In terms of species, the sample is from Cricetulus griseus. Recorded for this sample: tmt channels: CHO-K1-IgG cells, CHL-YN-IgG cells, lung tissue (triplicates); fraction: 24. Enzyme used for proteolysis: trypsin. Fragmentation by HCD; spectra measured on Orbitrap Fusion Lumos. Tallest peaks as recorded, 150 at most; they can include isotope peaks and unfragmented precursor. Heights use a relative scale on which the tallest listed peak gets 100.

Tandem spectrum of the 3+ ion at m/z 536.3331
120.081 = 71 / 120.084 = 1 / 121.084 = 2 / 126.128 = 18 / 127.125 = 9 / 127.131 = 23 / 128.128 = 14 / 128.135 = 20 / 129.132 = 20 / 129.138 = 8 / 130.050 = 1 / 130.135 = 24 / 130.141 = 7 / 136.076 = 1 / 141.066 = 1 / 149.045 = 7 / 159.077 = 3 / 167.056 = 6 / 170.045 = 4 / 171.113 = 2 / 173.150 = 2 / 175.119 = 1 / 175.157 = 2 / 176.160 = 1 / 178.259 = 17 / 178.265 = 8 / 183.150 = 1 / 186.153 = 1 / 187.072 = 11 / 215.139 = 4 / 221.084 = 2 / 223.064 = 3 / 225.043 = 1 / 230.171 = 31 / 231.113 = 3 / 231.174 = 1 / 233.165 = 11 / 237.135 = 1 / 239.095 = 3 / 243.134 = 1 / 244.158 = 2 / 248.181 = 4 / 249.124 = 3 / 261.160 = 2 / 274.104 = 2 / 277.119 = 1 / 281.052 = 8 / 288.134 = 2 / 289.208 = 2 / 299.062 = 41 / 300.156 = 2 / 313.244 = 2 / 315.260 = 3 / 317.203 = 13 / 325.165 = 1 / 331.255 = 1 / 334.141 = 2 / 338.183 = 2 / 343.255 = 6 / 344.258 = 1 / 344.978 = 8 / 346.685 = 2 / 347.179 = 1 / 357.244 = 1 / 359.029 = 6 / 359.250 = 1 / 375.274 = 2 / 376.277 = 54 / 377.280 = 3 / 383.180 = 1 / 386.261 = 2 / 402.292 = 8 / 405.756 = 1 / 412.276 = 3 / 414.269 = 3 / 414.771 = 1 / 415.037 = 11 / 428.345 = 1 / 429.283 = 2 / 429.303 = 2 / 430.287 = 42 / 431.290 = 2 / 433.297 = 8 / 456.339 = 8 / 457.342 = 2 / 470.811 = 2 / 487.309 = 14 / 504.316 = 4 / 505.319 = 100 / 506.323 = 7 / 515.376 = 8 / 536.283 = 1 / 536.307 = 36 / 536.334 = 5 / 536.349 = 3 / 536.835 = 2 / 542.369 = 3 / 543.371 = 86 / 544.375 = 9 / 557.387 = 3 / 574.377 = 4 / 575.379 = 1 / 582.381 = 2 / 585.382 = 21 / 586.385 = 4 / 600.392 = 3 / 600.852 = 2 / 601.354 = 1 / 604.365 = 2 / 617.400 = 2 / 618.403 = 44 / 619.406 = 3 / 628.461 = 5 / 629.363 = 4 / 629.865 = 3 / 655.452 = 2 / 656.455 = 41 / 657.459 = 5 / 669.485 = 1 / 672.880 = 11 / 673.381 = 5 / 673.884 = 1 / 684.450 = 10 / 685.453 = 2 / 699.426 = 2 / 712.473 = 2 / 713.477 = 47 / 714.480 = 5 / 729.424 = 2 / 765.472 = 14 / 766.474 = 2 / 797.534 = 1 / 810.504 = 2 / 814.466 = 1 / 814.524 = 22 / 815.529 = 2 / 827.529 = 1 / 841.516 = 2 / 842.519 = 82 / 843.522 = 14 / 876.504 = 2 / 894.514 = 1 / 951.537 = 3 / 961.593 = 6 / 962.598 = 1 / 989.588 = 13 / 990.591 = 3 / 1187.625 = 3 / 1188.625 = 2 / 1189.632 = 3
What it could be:
1. (tmt)-SILIGEFLEK(tmt)	99%
Formula: C70[13C]8H129N13[15N]2O20 | Precursor error: +1.7 ppm | Intensity explained: 73% | Cleavages seen: 9 of 9 | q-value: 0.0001 | Neutral mass: 1605.977 Da | Order not shown by the fragments: none
Matched peaks:
m/z 505.319: y2+
m/z 543.371: b3+
m/z 842.519: b6+
m/z 120.081: imm F
m/z 376.277: y1+
m/z 713.477: b5+
m/z 618.403: y3+
m/z 430.287: b2+
m/z 656.455: b4+
m/z 230.171: tag ion
m/z 130.135: tag reporter
m/z 127.131: tag reporter
m/z 814.524: a6+
m/z 129.132: tag reporter
m/z 128.135: tag reporter
m/z 126.128: tag reporter
m/z 487.309: y2-H2O+
m/z 128.128: tag reporter
m/z 765.472: y4+
m/z 843.522: b6+ 13C
m/z 317.203: b1+
m/z 989.588: b7+
m/z 187.072: int(GE)
m/z 233.165: int(FL-CO)
m/z 127.125: tag reporter
m/z 544.375: b3+ 13C
m/z 515.376: a3+
m/z 129.138: tag reporter
m/z 402.292: a2+
m/z 130.141: tag reporter
m/z 506.323: y2+ 13C
m/z 961.593: a7+
m/z 714.480: b5+ 13C
m/z 628.461: a4+
m/z 657.459: b4+ 13C
m/z 536.334: precursor+++
m/z 215.139: int(LE-CO)
m/z 377.280: y1+ 13C
m/z 619.406: y3+ 13C
m/z 951.537: y6+
m/z 600.392: y3-H2O+
m/z 990.591: b7+ 13C
m/z 412.276: b2-H2O+
m/z 159.077: int(GE-CO)
m/z 249.124: int(EF-CO)
m/z 766.474: y4+ 13C
m/z 171.113: int(IG)
m/z 300.156: int(IGE)
m/z 121.084: imm F 13C
m/z 815.529: a6+ 13C
m/z 431.290: b2+ 13C
m/z 334.141: int(GEF)
m/z 261.160: int(FL)
m/z 244.158: y2-H2O++
m/z 876.504: y5-H2O+
m/z 289.208: a1+
m/z 243.134: int(LE)
m/z 231.174: tag ion 13C
m/z 359.250: y1-NH3+
m/z 962.598: a7+ 13C
m/z 894.514: y5+
m/z 277.119: int(EF)